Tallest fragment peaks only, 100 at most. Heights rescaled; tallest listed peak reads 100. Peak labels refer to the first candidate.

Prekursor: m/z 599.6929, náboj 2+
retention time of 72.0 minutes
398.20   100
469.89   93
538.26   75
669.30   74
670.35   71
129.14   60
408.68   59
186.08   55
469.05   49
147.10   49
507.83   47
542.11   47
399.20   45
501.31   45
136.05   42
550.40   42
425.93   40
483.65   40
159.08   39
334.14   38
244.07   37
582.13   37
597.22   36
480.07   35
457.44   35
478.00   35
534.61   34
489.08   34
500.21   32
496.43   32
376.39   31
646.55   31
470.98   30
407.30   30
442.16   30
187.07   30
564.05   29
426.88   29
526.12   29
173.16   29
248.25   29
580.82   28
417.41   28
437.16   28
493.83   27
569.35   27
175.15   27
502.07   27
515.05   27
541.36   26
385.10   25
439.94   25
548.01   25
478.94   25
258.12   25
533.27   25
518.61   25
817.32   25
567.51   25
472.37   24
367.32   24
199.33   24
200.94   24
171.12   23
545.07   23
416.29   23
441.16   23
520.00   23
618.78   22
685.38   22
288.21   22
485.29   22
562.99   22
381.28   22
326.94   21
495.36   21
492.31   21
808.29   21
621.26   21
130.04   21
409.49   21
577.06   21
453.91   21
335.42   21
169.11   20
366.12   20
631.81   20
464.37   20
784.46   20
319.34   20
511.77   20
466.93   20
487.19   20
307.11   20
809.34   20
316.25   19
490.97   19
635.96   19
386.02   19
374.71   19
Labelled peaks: y4-H3PO4 at 398.20, precursor-H3PO4^2 at 550.40, a2 at 159.08, b3 at 334.14, y2-H3PO4 at 244.07, y4 at 496.43, a4 at 437.16, y1 at 175.15, b2-H2O at 169.11
Top candidate: DAM(ox)MS(ph)APGS(ph)R - 85%; alternatively DAMM(ox)S(ph)APGS(ph)R - 15%
The site of the modification is ambiguous.
Modified residues: oxidation on M3, phosphorylation on S5 and phosphorylation on S9
Elemental formula: C39H69N13O22P2S2
Intensity explained: 12%
Cleavages seen: 3 of 9
Organism: Saccharomyces cerevisiae

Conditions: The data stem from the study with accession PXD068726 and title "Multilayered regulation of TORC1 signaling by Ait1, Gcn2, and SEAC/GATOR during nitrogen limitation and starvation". In terms of species, the sample is from Saccharomyces cerevisiae. The sample was digested using trypsin. The mass spectrometer used for acquisition was Orbitrap Fusion Lumos. MS2 resolution: low (0.5 m/z tolerance).